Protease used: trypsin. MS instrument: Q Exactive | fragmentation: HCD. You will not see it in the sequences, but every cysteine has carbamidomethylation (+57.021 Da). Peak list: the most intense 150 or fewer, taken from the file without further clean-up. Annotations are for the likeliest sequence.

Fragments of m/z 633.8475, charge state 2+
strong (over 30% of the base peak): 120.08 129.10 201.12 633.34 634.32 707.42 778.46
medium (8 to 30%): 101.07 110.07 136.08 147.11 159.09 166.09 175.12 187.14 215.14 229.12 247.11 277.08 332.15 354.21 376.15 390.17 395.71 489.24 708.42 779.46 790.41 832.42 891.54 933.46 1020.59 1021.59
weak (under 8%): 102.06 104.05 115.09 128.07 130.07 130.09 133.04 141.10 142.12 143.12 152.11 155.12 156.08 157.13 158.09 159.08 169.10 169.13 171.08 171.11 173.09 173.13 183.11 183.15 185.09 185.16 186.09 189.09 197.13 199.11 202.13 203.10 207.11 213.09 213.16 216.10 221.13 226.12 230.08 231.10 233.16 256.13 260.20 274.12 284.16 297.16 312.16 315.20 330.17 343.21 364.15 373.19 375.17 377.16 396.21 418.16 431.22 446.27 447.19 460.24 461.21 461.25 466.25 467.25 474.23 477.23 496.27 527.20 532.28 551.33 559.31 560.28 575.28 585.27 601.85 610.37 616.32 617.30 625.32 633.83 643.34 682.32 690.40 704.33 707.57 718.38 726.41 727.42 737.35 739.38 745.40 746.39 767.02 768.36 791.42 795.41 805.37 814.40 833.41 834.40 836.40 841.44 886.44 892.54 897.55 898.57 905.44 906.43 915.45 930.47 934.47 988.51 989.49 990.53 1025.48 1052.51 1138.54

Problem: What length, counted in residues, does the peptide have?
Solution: Peptide length = 12 residues.

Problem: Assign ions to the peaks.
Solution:
175.12: y_1
343.21: y_3
610.37: y_6
707.42: y_7
354.21: y_7++
778.46: y_8
891.54: y_9
446.27: y_9++
1020.59: y_10
247.11: b_2
376.15: b_3
489.24: b_4
560.28: b_5
158.09: y_1-NH3
183.11: b_2-CH4SO
312.16: b_3-CH4SO
496.27: b_5-CH4SO
532.28: a_5
601.85: parent-CH4SO++
390.17: internal M(+15.99)EL
461.21: internal M(+15.99)ELA
102.06: immonium E
104.05: immonium M
377.16: b_3 13C
708.42: y_7 13C
779.46: y_8 13C
892.54: y_9 13C
1021.59: y_10 13C

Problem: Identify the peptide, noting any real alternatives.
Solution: VM(+15.99)ELAPPGLPAR, probability 99%

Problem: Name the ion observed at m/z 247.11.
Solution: m/z 247.11 is due to b_2, that is, the first 2 residues (VM), charge 1+.

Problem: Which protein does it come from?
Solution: eEF1A lysine and N-terminal methyltransferase (METTL13, A0A8V0YTM9, Gallus gallus), residues 354 to 365.